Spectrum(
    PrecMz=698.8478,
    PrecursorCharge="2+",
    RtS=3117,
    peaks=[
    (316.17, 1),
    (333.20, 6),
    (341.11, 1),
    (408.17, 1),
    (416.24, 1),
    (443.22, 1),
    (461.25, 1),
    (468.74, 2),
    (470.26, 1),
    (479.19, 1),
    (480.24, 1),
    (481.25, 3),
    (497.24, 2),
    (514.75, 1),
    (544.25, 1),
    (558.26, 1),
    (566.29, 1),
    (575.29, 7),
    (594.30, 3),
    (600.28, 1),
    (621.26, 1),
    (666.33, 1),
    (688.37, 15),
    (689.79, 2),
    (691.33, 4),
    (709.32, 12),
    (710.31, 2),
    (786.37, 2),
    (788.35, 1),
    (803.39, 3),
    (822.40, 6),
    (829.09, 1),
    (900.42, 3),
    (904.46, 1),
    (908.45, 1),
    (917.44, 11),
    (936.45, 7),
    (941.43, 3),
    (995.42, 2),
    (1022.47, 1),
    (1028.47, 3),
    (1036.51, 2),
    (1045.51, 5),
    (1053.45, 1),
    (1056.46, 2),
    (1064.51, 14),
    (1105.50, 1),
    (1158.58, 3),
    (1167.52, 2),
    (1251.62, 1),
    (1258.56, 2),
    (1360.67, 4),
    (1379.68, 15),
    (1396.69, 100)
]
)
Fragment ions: none made
Ranked matches: not identified
Observed mass: 1395.681 Da

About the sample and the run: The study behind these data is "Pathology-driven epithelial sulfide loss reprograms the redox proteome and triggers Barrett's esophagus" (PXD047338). This one is from Homo sapiens. Experimental condition: material: esophageal biopsy. Peptides were produced with trypsin as the protease. Source instrument: timsTOF Pro 2.